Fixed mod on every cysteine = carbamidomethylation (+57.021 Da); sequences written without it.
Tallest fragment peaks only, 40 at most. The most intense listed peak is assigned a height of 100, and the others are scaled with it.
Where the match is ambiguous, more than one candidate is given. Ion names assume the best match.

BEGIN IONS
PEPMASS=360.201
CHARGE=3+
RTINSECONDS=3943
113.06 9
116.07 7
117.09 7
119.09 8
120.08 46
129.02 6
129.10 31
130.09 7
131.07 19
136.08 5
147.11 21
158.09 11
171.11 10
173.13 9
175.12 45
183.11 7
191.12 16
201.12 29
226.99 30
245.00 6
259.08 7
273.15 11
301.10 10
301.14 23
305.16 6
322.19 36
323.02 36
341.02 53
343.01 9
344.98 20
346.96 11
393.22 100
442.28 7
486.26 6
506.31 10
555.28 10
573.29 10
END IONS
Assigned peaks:
175.12	y1
322.19	y2
393.22	y3
506.31	y4
486.26	b4
573.29	b5
158.09	y1-NH3
305.16	y2-NH3
555.28	b5-H2O
173.13	int SI-CO
183.11	int SI-H2O
201.12	int SI
120.08	imm(F)
Proposed peptides: {"KLDESIAFR": "99%"}
Mods: none; Share of listed intensity explained: 47%; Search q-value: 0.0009; Stretches of unproven order: K1-E4

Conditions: The protease used was trypsin. MS/MS on Q Exactive HF, fragmentation by HCD.